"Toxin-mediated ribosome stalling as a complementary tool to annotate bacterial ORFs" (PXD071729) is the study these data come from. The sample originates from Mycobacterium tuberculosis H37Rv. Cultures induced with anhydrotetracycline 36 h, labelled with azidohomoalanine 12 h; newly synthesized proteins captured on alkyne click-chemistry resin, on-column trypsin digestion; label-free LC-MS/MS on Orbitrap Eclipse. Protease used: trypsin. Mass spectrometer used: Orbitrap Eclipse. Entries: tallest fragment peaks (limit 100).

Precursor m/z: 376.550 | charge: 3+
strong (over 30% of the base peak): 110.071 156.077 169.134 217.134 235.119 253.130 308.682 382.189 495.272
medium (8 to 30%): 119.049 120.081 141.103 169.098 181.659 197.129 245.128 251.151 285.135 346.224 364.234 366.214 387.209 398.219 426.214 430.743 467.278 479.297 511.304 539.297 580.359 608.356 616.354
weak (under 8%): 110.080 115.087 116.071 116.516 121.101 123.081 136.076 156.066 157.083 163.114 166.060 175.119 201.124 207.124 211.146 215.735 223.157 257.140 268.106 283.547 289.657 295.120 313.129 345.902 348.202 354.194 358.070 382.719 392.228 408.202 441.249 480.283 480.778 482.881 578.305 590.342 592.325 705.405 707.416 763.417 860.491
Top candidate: APVPFHLLPH, 0.99
Modifications: none | Formula: C56H82N14O11 | Monoisotopic mass: 1126.6287 Da | Share of listed intensity explained: 80% | Cleavages seen: 8 of 9 | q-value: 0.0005 | Protein match: Putative L-lactate dehydrogenase (lldD, P9WND5) | Location: 309-318 | Species: Mycobacterium tuberculosis | Order not fixed by the main ion series: A1-P2
Identified fragments: imm. H = 110.071 | imm. F = 120.081 | a2 = 141.103 | y1 = 156.077 | b2 = 169.098 | int PV-28 = 169.134 | int PV = 197.129 | int LP = 211.146 | int PF-28 = 217.134 | int HL-28 = 223.157 | y2-18 = 235.119 | int PF = 245.128 | int HL = 251.151 | y2 = 253.130 | int FH-28 = 257.140 | int FH = 285.135 | y5^2 = 308.682 | y3-18 = 348.202 | int HLL = 364.234 | y3 = 366.214 | int PFH = 382.189 | int FHL = 398.219 | y7^2 = 430.743 | int PVPF = 441.249 | y4 = 479.297 | y8^2 = 480.283 | int PFHL = 495.272 | int FHLL = 511.304 | int PVPFH = 578.305 | int PFHLL = 608.356 | y5 = 616.354 | int PFHLLP = 705.405 | y6 = 763.417